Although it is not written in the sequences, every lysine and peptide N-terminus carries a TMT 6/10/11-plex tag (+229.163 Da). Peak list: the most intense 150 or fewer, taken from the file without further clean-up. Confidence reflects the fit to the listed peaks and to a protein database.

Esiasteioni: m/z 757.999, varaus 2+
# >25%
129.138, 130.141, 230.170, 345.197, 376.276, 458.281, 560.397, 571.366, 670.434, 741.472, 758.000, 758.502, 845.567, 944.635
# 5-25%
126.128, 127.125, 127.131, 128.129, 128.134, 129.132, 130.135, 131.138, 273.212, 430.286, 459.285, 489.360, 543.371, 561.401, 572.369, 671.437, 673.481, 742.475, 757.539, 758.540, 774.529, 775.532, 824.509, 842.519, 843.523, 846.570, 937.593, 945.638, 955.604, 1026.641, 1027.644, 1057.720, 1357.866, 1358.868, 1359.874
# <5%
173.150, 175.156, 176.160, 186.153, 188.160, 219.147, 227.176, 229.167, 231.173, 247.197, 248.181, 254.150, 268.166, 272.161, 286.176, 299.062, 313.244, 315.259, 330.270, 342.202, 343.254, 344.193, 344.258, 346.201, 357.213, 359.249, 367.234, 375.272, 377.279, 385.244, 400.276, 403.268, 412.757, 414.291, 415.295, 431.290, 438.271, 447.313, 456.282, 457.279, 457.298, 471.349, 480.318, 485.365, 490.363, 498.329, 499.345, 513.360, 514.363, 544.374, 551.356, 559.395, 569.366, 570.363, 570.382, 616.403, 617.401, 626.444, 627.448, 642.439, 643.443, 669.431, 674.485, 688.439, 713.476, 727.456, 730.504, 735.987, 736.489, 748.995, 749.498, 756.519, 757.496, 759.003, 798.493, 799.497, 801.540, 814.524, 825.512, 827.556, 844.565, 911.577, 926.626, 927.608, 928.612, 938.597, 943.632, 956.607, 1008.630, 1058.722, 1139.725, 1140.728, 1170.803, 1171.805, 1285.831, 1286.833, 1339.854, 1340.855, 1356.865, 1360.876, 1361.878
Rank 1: DLIVATIALK [confident, 99%]
Monoisotopic mass: 1513.9849 Da; Backbone bonds with an ion: 9 of 9; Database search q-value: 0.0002; Measured neutral mass: 1513.983 Da
Marked peaks: 126.128 reporter ion, 127.125 reporter ion, 127.131 reporter ion, 128.129 reporter ion, 128.134 reporter ion, 129.132 reporter ion, 129.138 reporter ion, 130.135 reporter ion, 130.141 reporter ion, 131.138 reporter ion, 227.176 int(LI), 230.170 cleaved tag, 231.173 cleaved tag 13C, 254.150 int(VAT-H2O), 268.166 int(ATI-H2O), 272.161 int(VAT), 286.176 int(ATI), 345.197 b1, 346.201 b1 13C, 357.213 int(ATIA), 359.249 y1-NH3, 376.276 y1, 377.279 y1 13C, 385.244 int(IVAT), 430.286 a2, 431.290 a2 13C, 458.281 b2, 459.285 b2 13C, 471.349 y2-H2O, 489.360 y2, 490.363 y2 13C, 543.371 a3, 544.374 a3 13C, 560.397 y3, 561.401 y3 13C, 571.366 b3, 572.369 b3 13C, 642.439 a4, 643.443 a4 13C, 670.434 b4, 671.437 b4 13C, 673.481 y4, 674.485 y4 13C, 713.476 a5, 741.472 b5, 742.475 b5 13C, 748.995 prec-H2O++, 749.498 prec-H2O++ 13C, 758.000 prec++, 758.502 prec++ 13C, 759.003 prec++ 13C2, 774.529 y5, 775.532 y5 13C, 814.524 a6, 824.509 b6-H2O, 825.512 b6-H2O 13C, 827.556 y6-H2O, 842.519 b6, 843.523 b6 13C, 845.567 y6, 846.570 y6 13C, 926.626 y7-H2O, 927.608 y7-NH3, 928.612 y7-NH3 13C, 937.593 b7-H2O, 938.597 b7-H2O 13C, 944.635 y7, 945.638 y7 13C, 955.604 b7, 956.607 b7 13C, 1008.630 b8-H2O, 1026.641 b8, 1027.644 b8 13C, 1057.720 y8, 1058.722 y8 13C, 1139.725 b9, 1140.728 b9 13C, 1170.803 y9, 1171.805 y9 13C

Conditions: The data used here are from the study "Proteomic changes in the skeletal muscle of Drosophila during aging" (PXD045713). The sample derives from Drosophila melanogaster. Cleavage enzyme: trypsin. Note that the data were acquired on Orbitrap Fusion with HCD fragmentation.